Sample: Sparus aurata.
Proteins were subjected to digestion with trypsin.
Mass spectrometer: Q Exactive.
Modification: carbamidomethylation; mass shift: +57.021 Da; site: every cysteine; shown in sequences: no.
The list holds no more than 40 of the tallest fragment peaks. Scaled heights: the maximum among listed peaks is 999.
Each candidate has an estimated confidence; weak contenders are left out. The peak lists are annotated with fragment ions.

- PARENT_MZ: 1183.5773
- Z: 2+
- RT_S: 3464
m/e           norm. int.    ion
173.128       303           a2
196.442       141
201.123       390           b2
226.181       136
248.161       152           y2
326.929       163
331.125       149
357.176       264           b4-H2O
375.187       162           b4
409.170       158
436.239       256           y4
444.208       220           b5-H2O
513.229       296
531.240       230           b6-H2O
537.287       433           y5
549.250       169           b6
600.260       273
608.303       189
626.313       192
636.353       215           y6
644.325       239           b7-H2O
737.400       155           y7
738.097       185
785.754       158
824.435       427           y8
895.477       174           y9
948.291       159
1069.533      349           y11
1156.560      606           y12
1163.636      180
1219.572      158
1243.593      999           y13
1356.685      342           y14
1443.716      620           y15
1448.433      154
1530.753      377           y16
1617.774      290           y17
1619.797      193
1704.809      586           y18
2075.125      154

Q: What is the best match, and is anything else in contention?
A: SISSSSLSSSSLSSSSASTVTSTTK
Certainty: 0.99

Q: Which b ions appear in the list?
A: b2, b4 and b6.

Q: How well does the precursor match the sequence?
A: The calculated m/z is 1183.5745, so the error is +2.4 ppm.

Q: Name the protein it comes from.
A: Keratin, type I cytoskeletal 13-like (LOC115575999, A0A671WEC4), residues 410 to 434.

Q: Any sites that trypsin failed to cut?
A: Zero.